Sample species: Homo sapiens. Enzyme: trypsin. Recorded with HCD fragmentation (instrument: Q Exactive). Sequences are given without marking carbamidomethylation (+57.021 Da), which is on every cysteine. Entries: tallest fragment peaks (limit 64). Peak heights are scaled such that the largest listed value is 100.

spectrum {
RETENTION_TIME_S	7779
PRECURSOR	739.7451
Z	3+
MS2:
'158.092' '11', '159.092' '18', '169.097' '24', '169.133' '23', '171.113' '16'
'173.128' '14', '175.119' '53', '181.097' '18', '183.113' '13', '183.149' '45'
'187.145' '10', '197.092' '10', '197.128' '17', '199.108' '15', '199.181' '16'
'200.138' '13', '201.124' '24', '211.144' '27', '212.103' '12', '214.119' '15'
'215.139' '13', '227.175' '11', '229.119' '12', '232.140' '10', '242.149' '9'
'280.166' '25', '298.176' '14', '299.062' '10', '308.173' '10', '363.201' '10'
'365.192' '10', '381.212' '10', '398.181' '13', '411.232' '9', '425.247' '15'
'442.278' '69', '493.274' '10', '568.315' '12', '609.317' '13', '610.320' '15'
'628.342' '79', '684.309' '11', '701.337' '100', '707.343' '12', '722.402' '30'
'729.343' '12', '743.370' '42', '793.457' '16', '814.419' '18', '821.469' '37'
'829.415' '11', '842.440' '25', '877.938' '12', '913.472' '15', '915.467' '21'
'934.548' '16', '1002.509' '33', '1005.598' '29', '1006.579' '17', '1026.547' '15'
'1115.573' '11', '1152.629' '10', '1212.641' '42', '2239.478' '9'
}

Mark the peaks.
175.119 (y1 +R); 701.337 (y5); 814.419 (y6 +I); 915.467 (y7 +T); 1002.509 (y8 +S); 1115.573 (y9 +L); 1212.641 (y10 +P); 171.113 (b2 +GI); 308.173 (b3 +H); 365.192 (b4 +G); 609.317 (b6 +PF); 722.402 (b7 +L); 821.469 (b8 +V); 411.232 (b8²⁺); 934.548 (b9 +I); 1005.598 (b10 +A); 158.092 (y1-NH3); 684.309 (y5-NH3); 280.166 (internal-PLS-H2O); 298.176 (internal-PLS); 398.181 (internal-PNW); 159.092 (Imm-W)

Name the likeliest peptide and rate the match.
GIHGPFLVIAPLSTIPNWER (prob. 99%)